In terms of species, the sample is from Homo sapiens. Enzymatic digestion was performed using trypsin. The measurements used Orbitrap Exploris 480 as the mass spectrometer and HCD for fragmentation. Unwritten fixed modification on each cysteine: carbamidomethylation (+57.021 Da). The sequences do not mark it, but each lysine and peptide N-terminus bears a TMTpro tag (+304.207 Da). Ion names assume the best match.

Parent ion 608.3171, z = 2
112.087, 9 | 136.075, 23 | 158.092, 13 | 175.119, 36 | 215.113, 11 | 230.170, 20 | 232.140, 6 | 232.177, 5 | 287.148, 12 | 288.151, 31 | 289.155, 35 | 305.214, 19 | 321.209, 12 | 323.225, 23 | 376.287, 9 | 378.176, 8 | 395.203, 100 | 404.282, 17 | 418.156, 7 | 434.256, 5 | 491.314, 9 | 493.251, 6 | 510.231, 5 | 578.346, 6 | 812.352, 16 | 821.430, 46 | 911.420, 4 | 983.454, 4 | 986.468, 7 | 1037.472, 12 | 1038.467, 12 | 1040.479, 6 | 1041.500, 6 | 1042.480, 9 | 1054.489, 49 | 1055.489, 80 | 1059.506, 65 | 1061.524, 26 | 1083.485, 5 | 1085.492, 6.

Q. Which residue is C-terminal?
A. Arginine, symbol R.

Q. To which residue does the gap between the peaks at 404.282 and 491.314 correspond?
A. Measured gap 87.032 versus residue mass 87.032: a match to serine (S).

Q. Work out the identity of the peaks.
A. y1 +R (175.12), y2 +G (232.14), y3 +Y (395.20), y4 +D (510.23), y7 +SSQ (812.35), b1 +V (404.28), b2 +S (491.31), b3 +S (578.35), b5 +QD (821.43), y1-NH3 (158.09), y2-NH3 (215.11), y3-NH3 (378.18), a1 (376.29), int SSQD (418.16), imm R-NH3 (112.09), imm Y (136.08), tag ion (305.21)

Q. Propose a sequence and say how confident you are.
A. VSSQDYGR, probability 99%